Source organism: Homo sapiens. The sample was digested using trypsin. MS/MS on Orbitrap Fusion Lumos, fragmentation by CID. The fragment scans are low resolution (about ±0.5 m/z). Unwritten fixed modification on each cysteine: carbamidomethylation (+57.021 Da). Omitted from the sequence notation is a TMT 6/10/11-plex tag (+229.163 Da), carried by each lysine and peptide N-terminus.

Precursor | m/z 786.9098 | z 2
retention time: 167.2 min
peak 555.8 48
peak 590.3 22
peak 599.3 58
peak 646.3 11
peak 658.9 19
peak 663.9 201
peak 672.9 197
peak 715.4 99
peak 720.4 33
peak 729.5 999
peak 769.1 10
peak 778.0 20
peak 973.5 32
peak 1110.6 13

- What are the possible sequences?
  EGDDLTLHSFLP (very high, 99%)

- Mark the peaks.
  b(4) at 646.3; b(7) +LTL at 973.5; b(8) +H at 1110.6; b(8)++ at 555.8; b(10)++ +SF at 672.9; b(11)++ +L at 729.5; b(9)-H2O++ at 590.3; b(10)-H2O++ at 663.9; b(11)-H2O++ at 720.4; precursor-H2O++ at 778.0

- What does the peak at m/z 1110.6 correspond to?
  That peak, m/z 1110.6, is b(8): the first 8 residues (EGDDLTLH), charge 1+.

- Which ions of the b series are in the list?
  b4, b7, b8, b10 and b11.

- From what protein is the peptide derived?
  P-selectin glycoprotein ligand 1 (SELPLG, Q14242), residues 401 to 412.

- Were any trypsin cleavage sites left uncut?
  No, none.